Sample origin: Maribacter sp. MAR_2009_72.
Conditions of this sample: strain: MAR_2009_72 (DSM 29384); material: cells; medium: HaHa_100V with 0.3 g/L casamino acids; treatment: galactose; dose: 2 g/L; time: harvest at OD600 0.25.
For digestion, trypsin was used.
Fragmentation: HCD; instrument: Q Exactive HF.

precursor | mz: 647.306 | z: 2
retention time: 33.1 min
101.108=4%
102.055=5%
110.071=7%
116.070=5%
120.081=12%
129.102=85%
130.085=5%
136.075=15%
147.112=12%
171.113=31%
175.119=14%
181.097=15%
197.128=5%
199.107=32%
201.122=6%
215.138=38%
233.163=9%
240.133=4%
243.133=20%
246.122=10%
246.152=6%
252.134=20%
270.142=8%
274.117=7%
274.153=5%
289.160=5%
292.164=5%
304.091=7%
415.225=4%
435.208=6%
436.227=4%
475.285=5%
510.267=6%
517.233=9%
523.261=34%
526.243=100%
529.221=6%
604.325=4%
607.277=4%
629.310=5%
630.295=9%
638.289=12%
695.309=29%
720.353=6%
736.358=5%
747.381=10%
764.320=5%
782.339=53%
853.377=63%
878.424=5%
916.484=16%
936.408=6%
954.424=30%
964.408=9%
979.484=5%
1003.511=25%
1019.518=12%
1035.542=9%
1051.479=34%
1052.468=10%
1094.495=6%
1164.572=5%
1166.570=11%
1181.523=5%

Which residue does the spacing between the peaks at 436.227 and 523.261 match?
The spacing of 87.034 matches serine (S), whose residue mass is 87.032.

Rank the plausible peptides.
1. LEPTASGN[Deamidated]SFGGR (confidence 99%)

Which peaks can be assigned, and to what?
mz,ion
102.055,E immonium
120.081,F immonium
171.113,internal PT-CO
175.119,y1
181.097,internal PT-H2O
199.107,internal PT
215.138,a2
243.133,b2
252.134,internal PTA-H2O
270.142,internal PTA
289.160,y3
436.227,y4
517.233,y11-H2O++
523.261,y5
526.243,y11++
529.221,internal PTASGN[Deamidated]
638.289,y6
695.309,y7
782.339,y8
853.377,y9
936.408,y10-H2O
954.424,y10
1051.479,y11

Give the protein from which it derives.
Outer membrane receptor proteins, mostly Fe transport (SAMN05192540_3390, A0A1H4T8L1, Maribacter dokdonensis), residues 159 to 171 (shared; other genes: 1).